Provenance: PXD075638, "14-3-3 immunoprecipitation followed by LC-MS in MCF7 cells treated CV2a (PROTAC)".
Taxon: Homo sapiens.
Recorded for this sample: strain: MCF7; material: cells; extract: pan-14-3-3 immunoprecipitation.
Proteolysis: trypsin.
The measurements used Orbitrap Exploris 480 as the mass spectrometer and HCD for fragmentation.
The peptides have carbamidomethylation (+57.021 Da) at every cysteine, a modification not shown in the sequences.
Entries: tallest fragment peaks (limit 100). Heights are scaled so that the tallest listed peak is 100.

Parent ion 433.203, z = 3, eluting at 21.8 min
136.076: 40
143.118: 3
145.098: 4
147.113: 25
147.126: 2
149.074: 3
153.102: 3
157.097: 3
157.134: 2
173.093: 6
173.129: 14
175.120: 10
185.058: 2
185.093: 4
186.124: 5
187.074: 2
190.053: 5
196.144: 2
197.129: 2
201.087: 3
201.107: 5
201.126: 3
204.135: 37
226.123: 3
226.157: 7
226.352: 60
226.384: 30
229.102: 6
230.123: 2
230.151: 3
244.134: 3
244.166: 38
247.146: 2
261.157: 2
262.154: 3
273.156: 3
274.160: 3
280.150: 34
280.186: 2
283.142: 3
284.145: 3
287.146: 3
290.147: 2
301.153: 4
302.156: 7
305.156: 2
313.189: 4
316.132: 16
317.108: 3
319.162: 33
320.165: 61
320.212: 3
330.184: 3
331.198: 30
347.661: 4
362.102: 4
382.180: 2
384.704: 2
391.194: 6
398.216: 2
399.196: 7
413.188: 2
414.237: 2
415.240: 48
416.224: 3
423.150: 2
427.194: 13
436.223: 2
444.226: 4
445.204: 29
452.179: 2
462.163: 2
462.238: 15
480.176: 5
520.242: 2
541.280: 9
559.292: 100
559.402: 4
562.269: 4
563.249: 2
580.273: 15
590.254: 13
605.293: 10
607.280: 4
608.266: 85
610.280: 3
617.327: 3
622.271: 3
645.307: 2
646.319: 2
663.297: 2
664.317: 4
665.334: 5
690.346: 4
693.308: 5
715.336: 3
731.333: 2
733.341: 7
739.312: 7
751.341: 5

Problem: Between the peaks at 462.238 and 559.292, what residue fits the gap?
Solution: They sit 97.054 apart, and that matches proline (P) (residue mass 97.053).

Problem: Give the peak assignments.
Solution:
147.113  y(1)
244.166  y(2)
331.198  y(3)
462.238  y(4)
559.292  y(5)
280.150  y(5)^2+
186.124  b(2)
273.156  b(3)
445.204  b(5)
608.266  b(6)
739.312  b(7)
226.157  y(2)-18
313.189  y(3)-18
157.097  y(3)-18^2+
444.226  y(4)-18
541.280  y(5)-18
590.254  b(6)-18
580.273  a(6)
185.093  internal SP
201.107  internal MP-28
229.102  internal MP
316.132  internal PMS
317.108  internal GSGD
413.188  internal PMSP
423.150  internal SGDY
136.076  imm. Y

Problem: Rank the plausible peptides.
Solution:
1) KGSGDYMPMSPK (confidence 99%)

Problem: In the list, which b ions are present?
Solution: b2, b3, b5, b6 and b7.

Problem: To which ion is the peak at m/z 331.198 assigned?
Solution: At m/z 331.198: y(3), corresponding to the last 3 residues (SPK), charge 1+.

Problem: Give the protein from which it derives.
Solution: Insulin receptor substrate 1 (IRS1, P35568), residues 627 to 638.

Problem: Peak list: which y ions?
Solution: y1, y2, y3, y4 and y5.